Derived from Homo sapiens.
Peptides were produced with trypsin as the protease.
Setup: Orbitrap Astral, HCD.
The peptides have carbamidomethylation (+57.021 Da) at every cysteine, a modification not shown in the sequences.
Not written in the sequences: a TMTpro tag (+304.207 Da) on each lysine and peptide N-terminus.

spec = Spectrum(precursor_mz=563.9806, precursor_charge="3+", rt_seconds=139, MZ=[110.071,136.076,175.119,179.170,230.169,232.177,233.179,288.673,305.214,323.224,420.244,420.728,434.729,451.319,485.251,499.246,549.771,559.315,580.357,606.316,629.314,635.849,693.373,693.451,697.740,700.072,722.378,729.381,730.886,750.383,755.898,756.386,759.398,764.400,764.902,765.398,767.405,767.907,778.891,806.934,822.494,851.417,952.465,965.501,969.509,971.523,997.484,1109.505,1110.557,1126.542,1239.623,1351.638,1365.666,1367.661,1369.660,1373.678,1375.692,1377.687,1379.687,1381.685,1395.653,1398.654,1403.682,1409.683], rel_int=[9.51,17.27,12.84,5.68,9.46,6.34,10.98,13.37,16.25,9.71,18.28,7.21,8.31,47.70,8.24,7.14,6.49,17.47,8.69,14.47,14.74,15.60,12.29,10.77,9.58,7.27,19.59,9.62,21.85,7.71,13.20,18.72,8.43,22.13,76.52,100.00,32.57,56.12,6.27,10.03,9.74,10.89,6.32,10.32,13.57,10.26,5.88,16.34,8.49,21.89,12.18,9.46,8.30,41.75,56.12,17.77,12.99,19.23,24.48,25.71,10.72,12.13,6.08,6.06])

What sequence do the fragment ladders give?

Precursor neutral mass is 1688.920 Da (m/z 563.9806, charge state 3+).

y-ion series, C-terminus onward, starting at 19.018 (water plus a proton):
y1 451.319: +432.301 = K(+304.21)
y3 693.451: +242.132 = possibly E + L/I (order not shown)
y4 822.494: +129.043 = E
Step from the last y ion to MH+: 867.43 = a stretch of undetermined residues

b series, reading in from the N-terminus, initial value a proton (1.007):
b1 420.244: +419.237 = D with the terminal +304.21
b 997.484: +577.240 = a stretch of undetermined residues
b 1126.542: +129.058 = E
b 1239.623: +113.081 = L/I
The last b ion falls 432.29 short of MH+ minus water, which corresponds to K(+304.21)

b 420.244 plus y 822.494 differs from the neutral mass plus two protons by 448.20 = a stretch of undetermined residues

What the steps support is D<448.20>EELK; they leave the rest open. Mass does not tell L from I, so L stands for either.

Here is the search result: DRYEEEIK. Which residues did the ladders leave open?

Gap 448.20 -> RYE (448.207)
Whole peptide: calculated 1688.923 Da, measured 1688.920.

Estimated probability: 0.99
Annotated peaks:
- 136.076: Y immonium
- 288.673: b2 2+
- 305.214: cleaved tag
- 420.244: b1
- 434.729: b4 2+
- 451.319: y1
- 499.246: b5 2+
- 559.315: b2-NH3
- 635.849: y7 2+
- 693.451: y3
- 722.378: b3-NH3
- 822.494: y4
- 851.417: b4-NH3
- 997.484: b5
- 1109.505: b6-NH3
- 1126.542: b6
- 1239.623: b7